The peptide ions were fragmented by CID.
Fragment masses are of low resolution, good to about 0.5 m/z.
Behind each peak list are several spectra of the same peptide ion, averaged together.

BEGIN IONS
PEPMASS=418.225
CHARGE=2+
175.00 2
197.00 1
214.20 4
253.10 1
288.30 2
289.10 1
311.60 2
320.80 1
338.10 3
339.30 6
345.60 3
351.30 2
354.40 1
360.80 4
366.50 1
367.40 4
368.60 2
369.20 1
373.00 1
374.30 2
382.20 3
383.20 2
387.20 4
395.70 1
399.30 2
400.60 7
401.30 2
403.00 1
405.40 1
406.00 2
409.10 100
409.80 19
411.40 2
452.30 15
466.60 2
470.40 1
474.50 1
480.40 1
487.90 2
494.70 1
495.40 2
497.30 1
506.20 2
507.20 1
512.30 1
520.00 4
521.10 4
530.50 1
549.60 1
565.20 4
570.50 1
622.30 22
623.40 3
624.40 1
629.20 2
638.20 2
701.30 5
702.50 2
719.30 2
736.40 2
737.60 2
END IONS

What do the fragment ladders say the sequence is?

Precursor at m/z 418.225 and 2+, hence neutral mass 834.435 Da.

Take water plus a proton (19.018) as the start and read the y series from the C-terminus:
y1 175.00: +155.98 = R
y2 338.10: +163.10 = Y
y3 452.30: +114.20 = N
y4 565.20: +112.90 = L/I
y5 622.30: +57.10 = G
y6 736.40: +114.10 = N
From the last y ion to the whole peptide (MH+): 99.04 = V

The matched peptide is VNGLNYR, calculated mass 834.435 Da. The masses do not tell L from I, so that choice is not read from the ladders.

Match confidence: 0.99
Peak assignments:
* 175.00 = y(1)
* 214.20 = b(2)
* 338.10 = y(2)
* 409.10 = precursor-18^2
* 452.30 = y(3)
* 565.20 = y(4)
* 622.30 = y(5)
* 623.40 = y(5) iso1
* 736.40 = y(6)